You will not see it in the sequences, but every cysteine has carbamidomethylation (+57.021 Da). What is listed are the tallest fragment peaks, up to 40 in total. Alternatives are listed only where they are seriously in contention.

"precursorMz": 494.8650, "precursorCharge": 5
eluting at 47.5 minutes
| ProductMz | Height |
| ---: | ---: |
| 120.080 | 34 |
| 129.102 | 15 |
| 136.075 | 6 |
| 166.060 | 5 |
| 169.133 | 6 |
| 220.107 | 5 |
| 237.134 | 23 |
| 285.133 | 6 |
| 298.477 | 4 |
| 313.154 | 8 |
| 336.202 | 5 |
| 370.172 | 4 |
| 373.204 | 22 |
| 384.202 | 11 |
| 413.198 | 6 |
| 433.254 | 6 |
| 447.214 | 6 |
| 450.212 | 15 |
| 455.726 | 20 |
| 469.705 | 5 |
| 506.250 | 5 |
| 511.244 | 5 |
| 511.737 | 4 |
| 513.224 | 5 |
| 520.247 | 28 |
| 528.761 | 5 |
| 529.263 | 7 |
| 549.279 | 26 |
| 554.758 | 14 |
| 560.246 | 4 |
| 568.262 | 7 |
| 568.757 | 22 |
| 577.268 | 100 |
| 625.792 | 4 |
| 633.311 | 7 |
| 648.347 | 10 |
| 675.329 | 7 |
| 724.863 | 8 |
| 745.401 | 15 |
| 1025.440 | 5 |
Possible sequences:
* KQPAPKPEPSFSEYASVQVPRK (prob. 60%)
Neutral mass: 2469.289 Da
Identified fragments:
- y1-H2O, 129.102
- b2-H2O^2, 120.080
- b3-H2O, 336.202
- immonium Y, 136.075

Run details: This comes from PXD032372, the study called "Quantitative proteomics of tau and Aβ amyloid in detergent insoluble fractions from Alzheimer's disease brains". organism=Homo sapiens. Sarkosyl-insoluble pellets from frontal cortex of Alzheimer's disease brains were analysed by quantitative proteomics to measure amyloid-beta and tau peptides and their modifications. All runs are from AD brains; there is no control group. Proteins were cut into peptides with Lys-N. Measured on Orbitrap Eclipse (HCD).